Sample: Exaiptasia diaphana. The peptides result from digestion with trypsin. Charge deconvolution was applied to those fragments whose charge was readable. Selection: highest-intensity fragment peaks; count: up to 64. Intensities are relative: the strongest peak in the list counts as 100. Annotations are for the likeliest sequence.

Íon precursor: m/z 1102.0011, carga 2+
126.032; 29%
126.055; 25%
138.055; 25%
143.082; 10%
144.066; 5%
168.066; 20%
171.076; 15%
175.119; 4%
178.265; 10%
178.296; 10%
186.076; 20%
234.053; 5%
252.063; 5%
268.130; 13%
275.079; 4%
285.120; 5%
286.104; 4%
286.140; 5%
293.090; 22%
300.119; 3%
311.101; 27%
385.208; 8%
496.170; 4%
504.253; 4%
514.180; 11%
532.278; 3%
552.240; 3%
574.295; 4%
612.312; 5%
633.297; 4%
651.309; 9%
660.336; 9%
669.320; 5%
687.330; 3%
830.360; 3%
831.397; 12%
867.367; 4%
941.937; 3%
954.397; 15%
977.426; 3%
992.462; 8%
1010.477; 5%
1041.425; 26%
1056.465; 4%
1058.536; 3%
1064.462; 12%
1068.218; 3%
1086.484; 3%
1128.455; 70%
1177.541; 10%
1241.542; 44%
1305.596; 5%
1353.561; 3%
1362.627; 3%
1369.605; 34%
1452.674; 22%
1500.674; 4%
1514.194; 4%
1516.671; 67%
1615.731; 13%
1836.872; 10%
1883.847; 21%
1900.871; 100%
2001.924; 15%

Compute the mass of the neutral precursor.
Take the m/z, subtract 1.00728, multiply what remains by 2, and you get 2201.988 Da.

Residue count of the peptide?
20 residues in total.

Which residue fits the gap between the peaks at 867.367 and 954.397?
Here the gap is 87.030, a match for serine (S) with its residue mass of 87.032.

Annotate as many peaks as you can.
{"y1 +R": 175.119, "y4 +NNT": 504.253, "y5 +E": 633.297, "y7 +SM(ox)": 867.367, "y8 +S": 954.397, "y9 +S": 1041.425, "y10 +S": 1128.455, "y11 +L": 1241.542, "y12 +Q": 1369.605, "y13 +F": 1516.671, "y14 +V": 1615.731, "y17 +PST": 1900.871, "y18 +T": 2001.924, "b7": 687.330, "y9-CH4SO": 977.426, "y10-CH4SO": 1064.462, "y11-CH4SO": 1177.541, "y12-CH4SO": 1305.596, "y13-CH4SO": 1452.674, "y17-CH4SO": 1836.872, "y17-NH3": 1883.847, "y17-H2O++": 941.937, "y18-H2O++": 992.462, "b3-H2O": 285.120, "b3-NH3": 286.104, "b7-H2O": 669.320, "internal STP-H2O": 268.130, "internal STP": 286.140, "internal PSTV": 385.208, "internal PSTVF": 532.278, "internal PSTVFQ": 660.336}

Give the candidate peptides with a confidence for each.
NSTPSTVFQLSSSSM(ox)ENNTR
Chance of being right: 99%

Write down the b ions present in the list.
b7.

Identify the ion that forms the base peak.
Peak at m/z 1900.871, assigned y17: the last 17 residues (PSTVFQLSSSSMENNTR), charge 1+.

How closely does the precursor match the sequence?
By calculation the m/z is 1102.0002, which means an error of +0.8 ppm.